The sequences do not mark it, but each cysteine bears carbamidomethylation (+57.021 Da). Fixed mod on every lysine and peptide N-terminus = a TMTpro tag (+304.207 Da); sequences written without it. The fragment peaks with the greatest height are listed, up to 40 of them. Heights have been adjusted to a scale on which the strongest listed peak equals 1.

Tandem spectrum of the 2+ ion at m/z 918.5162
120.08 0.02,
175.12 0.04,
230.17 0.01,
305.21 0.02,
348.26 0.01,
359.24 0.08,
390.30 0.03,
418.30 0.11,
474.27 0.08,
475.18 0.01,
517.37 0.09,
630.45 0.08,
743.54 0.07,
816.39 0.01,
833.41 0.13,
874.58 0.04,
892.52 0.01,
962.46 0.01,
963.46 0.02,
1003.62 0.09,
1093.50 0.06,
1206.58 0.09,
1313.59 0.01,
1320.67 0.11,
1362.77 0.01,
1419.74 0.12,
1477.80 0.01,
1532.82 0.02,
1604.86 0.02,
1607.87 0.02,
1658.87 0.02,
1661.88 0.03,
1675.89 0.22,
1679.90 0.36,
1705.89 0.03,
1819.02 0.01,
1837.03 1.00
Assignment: LVILMEPFDDALR
Estimated probability: 99%
Chemical formula: C78[13C]7H139N17[15N]2O23S
Precursor error: -0.5 ppm
Explained intensity: 35%
Bonds covered: 9 of 12
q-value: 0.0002
From protein: Long-chain-fatty-acid--CoA ligase 6 (Acsl6, P33124)
Position in protein: 223-235
Measured neutral mass: 1835.018 Da
Annotated peaks:
m/z 175.12: y1
m/z 359.24: y3
m/z 474.27: y4
m/z 833.41: y7
m/z 962.46: y8
m/z 1093.50: y9
m/z 1206.58: y10
m/z 418.30: b1
m/z 517.37: b2
m/z 630.45: b3
m/z 743.54: b4
m/z 874.58: b5
m/z 1003.62: b6
m/z 1362.77: b9
m/z 1477.80: b10
m/z 816.39: y7-NH3
m/z 390.30: a1
m/z 475.18: PFDD internal
m/z 120.08: immonium F
m/z 305.21: intact tag

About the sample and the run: Species: Rattus norvegicus. Sample details: material: hippocampus; time: aged (70 weeks old at start); tmt mix: ethanol gavage and water gavage rats; fraction: 10. Peptides were produced with trypsin as the protease. Spectra were acquired on Q Exactive HF.